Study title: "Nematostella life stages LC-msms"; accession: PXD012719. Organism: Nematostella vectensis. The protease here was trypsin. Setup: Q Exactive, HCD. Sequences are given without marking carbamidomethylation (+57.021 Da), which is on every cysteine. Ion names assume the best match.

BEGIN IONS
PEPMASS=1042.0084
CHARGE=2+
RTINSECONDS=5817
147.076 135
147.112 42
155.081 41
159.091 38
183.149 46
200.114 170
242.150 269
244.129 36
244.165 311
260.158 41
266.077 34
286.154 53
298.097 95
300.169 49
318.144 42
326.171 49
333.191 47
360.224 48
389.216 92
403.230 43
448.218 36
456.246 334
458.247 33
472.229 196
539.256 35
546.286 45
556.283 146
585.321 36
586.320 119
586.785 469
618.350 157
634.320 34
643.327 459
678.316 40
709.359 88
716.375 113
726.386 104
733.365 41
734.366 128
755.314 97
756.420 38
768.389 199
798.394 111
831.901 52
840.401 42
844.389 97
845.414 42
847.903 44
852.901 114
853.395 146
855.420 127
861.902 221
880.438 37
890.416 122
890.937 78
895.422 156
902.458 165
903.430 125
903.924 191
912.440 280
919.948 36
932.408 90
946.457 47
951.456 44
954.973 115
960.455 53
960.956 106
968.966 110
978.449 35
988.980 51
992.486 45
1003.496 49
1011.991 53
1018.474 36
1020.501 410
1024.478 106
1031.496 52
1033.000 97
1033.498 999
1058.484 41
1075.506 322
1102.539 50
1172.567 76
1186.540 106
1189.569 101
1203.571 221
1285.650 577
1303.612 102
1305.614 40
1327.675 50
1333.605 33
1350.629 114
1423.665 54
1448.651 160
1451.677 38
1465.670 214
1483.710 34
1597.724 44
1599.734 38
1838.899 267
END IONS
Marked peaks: y1+ +Q (147.076) | y2+ +L (260.158) | y5+ +KET (618.350) | y6+ +D (733.365) | y7+ +F (880.438) | b1+ +(carb)-R (200.114) | b5+ (556.283) | b7+ +GL (726.386) | b9+ +GE (912.440) | b10+ +Y (1075.506) | b11+ +Q (1203.571) | b12+ +F (1350.629) | b13+ +D (1465.670) | b15++ +KE (861.902) | b17++ +TL (968.966) | y2-H2O+ (242.150) | b5-NH3+ (539.256) | b7-NH3+ (709.359) | b9-NH3+ (895.422) | b9-NH3++ (448.218) | b10-NH3+ (1058.484) | b11-NH3+ (1186.540) | b12-NH3+ (1333.605) | b13-NH3+ (1448.651) | b15-H2O++ (852.901) | b15-NH3++ (853.395) | b16-H2O++ (903.430) | b16-NH3++ (903.924) | b17-NH3++ (960.455) | parent-H2O++ (1033.000) | parent-NH3++ (1033.498) | b17-NH3++ isotope (960.956)
ID: (carb)-RLGGEGLGEYQFDKETLQ, fair, 80%
Neutral mass: 2082.002 Da